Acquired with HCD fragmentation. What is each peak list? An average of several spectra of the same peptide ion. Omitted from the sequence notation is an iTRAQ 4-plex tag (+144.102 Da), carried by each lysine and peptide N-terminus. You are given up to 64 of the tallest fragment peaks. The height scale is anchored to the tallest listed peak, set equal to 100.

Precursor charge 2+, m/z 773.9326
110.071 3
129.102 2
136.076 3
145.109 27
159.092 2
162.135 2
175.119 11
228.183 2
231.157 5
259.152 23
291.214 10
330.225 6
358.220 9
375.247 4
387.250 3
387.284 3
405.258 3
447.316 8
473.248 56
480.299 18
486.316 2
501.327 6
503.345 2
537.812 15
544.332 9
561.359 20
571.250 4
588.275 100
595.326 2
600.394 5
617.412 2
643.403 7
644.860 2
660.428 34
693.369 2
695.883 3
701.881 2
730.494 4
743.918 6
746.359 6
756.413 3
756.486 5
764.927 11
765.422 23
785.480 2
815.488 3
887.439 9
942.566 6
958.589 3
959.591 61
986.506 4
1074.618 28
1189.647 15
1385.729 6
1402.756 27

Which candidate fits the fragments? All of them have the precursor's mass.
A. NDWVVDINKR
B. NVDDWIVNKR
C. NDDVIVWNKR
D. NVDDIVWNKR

Answer: B (NVDDWIVNKR).

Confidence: 99%
Fragment annotation: 175.119 y1 | 447.316 y2 | 561.359 y3 | 660.428 y4 | 959.591 y6 | 480.299 y6^2 | 1074.618 y7 | 537.812 y7^2 | 1189.647 y8 | 595.326 y8^2 | 644.860 y9^2 | 259.152 b1 | 358.220 b2 | 473.248 b3 | 588.275 b4 | 887.439 b6 | 986.506 b7 | 544.332 y3-NH3 | 643.403 y4-NH3 | 756.486 y5-NH3 | 942.566 y6-NH3 | 571.250 b4-NH3 | 231.157 a1 | 330.225 a2 | 764.927 parent-H2O^2 | 765.422 parent-NH3^2 | 387.250 internal NK | 486.316 internal VNK | 159.092 imm. W | 145.109 whole tag